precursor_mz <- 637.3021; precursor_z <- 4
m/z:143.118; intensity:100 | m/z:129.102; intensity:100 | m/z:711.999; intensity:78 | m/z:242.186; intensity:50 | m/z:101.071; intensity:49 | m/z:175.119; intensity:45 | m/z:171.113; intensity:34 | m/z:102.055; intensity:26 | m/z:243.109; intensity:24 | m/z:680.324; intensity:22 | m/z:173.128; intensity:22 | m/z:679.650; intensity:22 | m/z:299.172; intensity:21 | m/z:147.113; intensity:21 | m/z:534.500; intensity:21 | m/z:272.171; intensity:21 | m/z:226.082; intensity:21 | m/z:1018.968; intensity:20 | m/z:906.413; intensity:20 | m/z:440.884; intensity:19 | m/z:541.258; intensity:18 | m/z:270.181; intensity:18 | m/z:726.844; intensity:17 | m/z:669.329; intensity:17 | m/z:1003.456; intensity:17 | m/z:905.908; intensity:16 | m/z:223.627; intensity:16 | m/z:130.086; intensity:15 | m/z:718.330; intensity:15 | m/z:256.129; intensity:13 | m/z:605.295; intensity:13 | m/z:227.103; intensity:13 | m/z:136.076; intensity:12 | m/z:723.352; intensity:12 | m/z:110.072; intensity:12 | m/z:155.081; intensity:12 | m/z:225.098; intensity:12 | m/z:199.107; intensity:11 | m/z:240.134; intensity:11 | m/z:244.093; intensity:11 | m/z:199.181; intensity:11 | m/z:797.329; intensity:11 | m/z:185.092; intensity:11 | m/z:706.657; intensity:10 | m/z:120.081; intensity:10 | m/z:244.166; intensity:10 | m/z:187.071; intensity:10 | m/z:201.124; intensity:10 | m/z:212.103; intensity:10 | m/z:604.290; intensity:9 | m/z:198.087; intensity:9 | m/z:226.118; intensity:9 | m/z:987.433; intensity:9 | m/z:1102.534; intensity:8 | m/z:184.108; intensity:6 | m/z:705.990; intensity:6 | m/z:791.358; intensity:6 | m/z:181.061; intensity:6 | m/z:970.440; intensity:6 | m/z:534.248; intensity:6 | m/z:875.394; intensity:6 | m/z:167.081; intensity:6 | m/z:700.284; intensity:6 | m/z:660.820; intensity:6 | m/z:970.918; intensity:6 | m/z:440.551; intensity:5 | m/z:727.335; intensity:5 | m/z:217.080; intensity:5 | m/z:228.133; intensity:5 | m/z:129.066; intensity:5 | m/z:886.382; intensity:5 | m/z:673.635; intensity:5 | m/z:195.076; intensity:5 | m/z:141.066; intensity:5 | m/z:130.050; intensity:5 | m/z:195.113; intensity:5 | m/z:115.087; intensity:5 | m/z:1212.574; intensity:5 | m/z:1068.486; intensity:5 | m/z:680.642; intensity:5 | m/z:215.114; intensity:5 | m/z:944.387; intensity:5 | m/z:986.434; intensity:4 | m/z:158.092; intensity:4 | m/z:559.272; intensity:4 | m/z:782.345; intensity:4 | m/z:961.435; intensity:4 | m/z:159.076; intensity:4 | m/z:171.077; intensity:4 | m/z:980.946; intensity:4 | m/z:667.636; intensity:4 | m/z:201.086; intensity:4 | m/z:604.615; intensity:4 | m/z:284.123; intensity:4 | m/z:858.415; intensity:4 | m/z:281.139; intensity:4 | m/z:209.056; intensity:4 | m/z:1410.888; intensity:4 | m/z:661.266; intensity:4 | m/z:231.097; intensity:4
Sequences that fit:
#1 AVQNPPEGTAEDQKGGAAYTDRDR | very strong
Modified residues: none
Cleavages seen: 14 of 23
Protein match: cGMP-dependent 3',5'-cyclic phosphodiesterase (PDE2A, O00408)
Residues whose order the peaks leave open: A1-V2, G8-A10, G15-T20, R22-D23
Matched peaks: 101.07 [immonium Q], 102.06 [immonium E], 136.08 [immonium Y], 143.12 [a2], 158.09 [y1-NH3], 171.11 [b2], 175.12 [y1], 215.11 [y3-NH3²⁺], 223.63 [y3²⁺], 281.14 [y4²⁺], 284.12 [int PEG], 299.17 [b3], 541.26 [y10²⁺], 604.29 [y17³⁺], 605.30 [y11²⁺], 660.82 [y12-NH3²⁺], 669.33 [y12²⁺], 679.65 [y19³⁺], 712.00 [y20³⁺], 718.33 [y13-NH3²⁺], 726.84 [y13²⁺], 791.36 [y14²⁺], 905.91 [y17²⁺], 906.41 [y17²⁺+i], 961.44 [y18-H2O²⁺], 970.44 [y18²⁺], 1018.97 [y19²⁺]

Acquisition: The sample material stems from Homo sapiens. The proteins had been digested by trypsin. The fragmentation method was HCD.